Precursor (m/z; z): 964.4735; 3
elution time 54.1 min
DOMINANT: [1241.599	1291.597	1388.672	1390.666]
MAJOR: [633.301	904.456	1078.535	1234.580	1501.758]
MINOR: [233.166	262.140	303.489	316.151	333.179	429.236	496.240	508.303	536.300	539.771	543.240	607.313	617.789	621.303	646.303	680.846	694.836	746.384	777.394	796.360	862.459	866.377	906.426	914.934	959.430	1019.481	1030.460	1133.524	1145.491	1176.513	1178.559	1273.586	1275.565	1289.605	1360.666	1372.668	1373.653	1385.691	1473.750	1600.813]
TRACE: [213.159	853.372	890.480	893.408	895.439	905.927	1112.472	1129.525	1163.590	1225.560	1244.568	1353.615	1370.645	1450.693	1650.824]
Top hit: VLWHPTQTDYFIVGTNDGTLHYADK (prob. 0.99)
Mods: none | Precursor mass error: +2.1 ppm | Explained intensity: 78% | Organism: Drosophila melanogaster | Order not fixed by the main ion series: V1-L2, W3-H4, P5-Q7, T8-D9, G18-T19, D24-K25
Fragment ions: 213.16 -> b2 | 262.14 -> y2 | 316.15 -> y3-NH3 | 333.18 -> y3 | 496.24 -> y4 | 508.30 -> a4 | 536.30 -> b4 | 539.77 -> b9^2+ | 543.24 -> int(PTQTD) | 617.79 -> y11^2+ | 621.30 -> b10^2+ | 633.30 -> y5 | 646.30 -> y12^2+ | 694.84 -> b11^2+ | 746.38 -> y6 | 862.46 -> b7 | 904.46 -> y8 | 1019.48 -> y9 | 1078.54 -> b9 | 1133.52 -> y10 | 1178.56 -> y21^2+ | 1234.58 -> y11 | 1241.60 -> b10 | 1273.59 -> y12-H2O | 1291.60 -> y12 | 1360.67 -> a11 | 1370.65 -> b11-H2O | 1372.67 -> y13-H2O | 1373.65 -> y13-NH3 | 1388.67 -> b11 | 1390.67 -> y13 | 1473.75 -> a12 | 1501.76 -> b12 | 1600.81 -> b13 | 1650.82 -> y15

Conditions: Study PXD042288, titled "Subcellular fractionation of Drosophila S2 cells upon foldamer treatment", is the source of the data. The sample analysed here came from Drosophila melanogaster. Proteins were proteolysed with trypsin. Peptides were fragmented with HCD and the spectra were recorded on Q Exactive HF.